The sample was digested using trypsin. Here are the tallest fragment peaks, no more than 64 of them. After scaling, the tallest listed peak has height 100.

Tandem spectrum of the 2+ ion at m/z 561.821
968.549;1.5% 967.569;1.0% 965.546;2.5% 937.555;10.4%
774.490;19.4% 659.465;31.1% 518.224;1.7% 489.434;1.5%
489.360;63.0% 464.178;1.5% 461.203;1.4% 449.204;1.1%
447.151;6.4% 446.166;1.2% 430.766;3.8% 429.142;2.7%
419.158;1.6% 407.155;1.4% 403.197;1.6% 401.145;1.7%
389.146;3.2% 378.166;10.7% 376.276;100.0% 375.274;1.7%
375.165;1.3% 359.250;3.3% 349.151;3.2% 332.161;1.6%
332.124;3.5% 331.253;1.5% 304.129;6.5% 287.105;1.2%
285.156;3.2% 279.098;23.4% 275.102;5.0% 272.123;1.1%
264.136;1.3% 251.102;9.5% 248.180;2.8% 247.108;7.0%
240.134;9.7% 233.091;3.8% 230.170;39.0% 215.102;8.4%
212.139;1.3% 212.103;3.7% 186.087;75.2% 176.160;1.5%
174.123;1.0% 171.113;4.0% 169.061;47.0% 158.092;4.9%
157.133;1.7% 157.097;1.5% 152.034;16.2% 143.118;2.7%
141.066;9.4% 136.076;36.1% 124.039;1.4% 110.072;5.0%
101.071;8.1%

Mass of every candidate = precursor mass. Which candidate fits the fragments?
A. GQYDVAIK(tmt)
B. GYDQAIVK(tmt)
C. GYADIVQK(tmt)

Choice A, GQYDVAIK(tmt). b and y ions matched: 8 for A, 3 for B and 2 for C.

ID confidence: 0.95
Ion assignments: [(101.071, "immonium Q"), (136.076, "immonium Y"), (143.118, "int VA-CO"), (158.092, "a2"), (169.061, "b2-NH3"), (171.113, "int VA"), (186.087, "b2"), (215.102, "int DV"), (230.170, "tag ion"), (251.102, "int YD-CO"), (279.098, "int YD"), (332.124, "b3-NH3"), (349.151, "b3"), (359.250, "y1-NH3"), (376.276, "y1"), (378.166, "int YDV"), (407.155, "int QYD"), (446.166, "b4-H2O"), (447.151, "b4-NH3"), (449.204, "int YDVA"), (464.178, "b4"), (489.360, "y2"), (659.465, "y4"), (774.490, "y5"), (937.555, "y6")]